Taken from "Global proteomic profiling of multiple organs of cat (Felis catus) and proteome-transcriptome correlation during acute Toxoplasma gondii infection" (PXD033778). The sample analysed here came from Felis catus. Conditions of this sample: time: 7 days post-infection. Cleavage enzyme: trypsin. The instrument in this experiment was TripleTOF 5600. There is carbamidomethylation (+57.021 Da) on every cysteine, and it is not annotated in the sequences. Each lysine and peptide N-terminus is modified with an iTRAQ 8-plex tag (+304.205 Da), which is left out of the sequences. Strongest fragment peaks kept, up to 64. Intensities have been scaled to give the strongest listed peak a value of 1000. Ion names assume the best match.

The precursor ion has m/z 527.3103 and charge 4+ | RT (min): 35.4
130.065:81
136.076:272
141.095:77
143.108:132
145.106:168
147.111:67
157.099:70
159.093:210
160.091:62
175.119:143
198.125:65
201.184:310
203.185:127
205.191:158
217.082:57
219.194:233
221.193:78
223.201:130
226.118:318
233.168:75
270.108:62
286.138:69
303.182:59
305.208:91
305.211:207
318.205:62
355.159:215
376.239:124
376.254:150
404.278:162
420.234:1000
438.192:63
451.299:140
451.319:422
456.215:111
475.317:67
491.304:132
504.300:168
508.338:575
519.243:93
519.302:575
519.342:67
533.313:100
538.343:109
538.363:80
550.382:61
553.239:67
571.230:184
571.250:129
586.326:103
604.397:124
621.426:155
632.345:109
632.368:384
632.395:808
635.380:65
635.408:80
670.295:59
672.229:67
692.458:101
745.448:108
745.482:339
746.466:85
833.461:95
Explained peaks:
m/z 451.32: y1
m/z 508.34: y2
m/z 621.43: y3
m/z 692.46: y4
m/z 504.30: y7²⁺
m/z 420.23: b1
m/z 519.30: b2
m/z 632.40: b3
m/z 745.48: b4
m/z 491.30: a2
m/z 604.40: a3
m/z 198.13: int PQ-CO
m/z 217.08: int TD
m/z 226.12: int PQ
m/z 286.14: int DVA
m/z 355.16: int PQE
m/z 305.21: cleaved tag
Sequence: DVLLPQETDVALGK - 99%
Cleavages seen: 9 of 13
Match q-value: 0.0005
Protein: Microtubule-associated protein (MAP4, A0ABI8AQJ9)
Position in protein: 482-495
Protein's organism: Felis catus
Precursor neutral mass: 2105.212 Da
Residues the ladder does not order: P5-E7, T8-V10